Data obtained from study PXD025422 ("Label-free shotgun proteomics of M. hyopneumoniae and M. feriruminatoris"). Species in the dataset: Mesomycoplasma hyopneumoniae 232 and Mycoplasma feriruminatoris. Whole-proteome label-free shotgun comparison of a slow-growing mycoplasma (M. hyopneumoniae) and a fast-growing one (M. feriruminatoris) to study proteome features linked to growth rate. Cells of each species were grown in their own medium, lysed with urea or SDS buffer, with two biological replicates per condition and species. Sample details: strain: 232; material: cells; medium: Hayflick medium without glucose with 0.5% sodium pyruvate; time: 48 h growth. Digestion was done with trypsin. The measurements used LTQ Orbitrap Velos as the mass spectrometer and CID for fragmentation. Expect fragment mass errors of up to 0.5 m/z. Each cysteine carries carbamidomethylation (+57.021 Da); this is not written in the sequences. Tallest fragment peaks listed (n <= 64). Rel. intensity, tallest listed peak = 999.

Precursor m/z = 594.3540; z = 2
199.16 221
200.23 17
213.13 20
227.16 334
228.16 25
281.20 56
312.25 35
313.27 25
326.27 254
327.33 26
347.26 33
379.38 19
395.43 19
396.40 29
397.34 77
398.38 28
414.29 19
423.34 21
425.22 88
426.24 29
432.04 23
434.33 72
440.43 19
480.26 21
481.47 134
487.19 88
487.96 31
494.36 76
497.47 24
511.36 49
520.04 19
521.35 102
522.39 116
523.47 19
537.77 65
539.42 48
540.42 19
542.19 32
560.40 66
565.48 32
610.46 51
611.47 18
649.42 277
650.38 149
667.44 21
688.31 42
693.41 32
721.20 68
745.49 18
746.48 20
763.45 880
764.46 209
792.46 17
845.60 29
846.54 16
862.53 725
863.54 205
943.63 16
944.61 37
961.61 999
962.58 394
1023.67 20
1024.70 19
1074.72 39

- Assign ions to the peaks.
  347.26 -> y3 | 434.33 -> y4 | 649.42 -> y7 | 763.45 -> y8 | 862.53 -> y9 | 961.61 -> y10 | 481.47 -> y10^2+ | 1074.72 -> y11 | 227.16 -> b2 | 326.27 -> b3 | 425.22 -> b4 | 539.42 -> b5 | 610.46 -> b6 | 667.44 -> b7 | 560.40 -> y6-18 | 746.48 -> y8-17 | 944.61 -> y10-17 | 522.39 -> b5-17 | 1023.67 -> b11-18 | 199.16 -> a2 | 397.34 -> a4 | 511.36 -> a5 | 521.35 -> y5 or b5-18 | 426.24 -> b4 M+1 | 523.47 -> b5-17 M+1 | 540.42 -> b5 M+1 | 611.47 -> b6 M+1 | 650.38 -> y7 M+1 | 764.46 -> y8 M+1 | 863.54 -> y9 M+1 | 962.58 -> y10 M+1

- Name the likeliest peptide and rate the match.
  ILVVNAGSSSIK
Probability correct: 99%

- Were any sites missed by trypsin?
  The peptide contains none.

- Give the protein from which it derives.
  Acetate kinase (ackA, Q600F0, Mesomycoplasma hyopneumoniae), residues 5 to 16.

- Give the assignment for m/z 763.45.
  That's y8 at m/z 763.45, in other words the last 8 residues (NAGSSSIK), charge 1+.